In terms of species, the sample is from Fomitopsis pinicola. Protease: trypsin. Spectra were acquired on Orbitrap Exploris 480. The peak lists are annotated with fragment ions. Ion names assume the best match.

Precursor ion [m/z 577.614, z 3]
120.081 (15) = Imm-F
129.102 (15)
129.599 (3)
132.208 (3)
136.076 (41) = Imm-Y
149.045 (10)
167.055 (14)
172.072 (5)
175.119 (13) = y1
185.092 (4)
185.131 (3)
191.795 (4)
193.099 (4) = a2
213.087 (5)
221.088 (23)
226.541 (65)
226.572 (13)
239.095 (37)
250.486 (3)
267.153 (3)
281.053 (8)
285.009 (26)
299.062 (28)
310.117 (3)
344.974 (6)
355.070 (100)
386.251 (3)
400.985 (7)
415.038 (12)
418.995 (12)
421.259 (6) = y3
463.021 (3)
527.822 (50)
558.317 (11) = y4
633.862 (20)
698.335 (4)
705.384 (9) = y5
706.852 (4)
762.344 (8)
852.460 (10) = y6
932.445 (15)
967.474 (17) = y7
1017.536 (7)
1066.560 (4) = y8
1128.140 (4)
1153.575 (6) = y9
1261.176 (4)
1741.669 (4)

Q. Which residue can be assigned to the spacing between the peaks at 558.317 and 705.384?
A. The two peaks differ by 147.067; this matches phenylalanine (F), residue mass 147.068.

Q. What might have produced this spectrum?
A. YGVNGSSVDFFHFVR (99%)

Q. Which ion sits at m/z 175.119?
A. You are looking at y1 at m/z 175.119, which corresponds to the last residue (R), charge 1+.

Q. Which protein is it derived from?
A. NAD-specific glutamate dehydrogenase (FOMPIDRAFT_1023833, S8E6H1, Fomitopsis schrenkii), residues 1007 to 1021.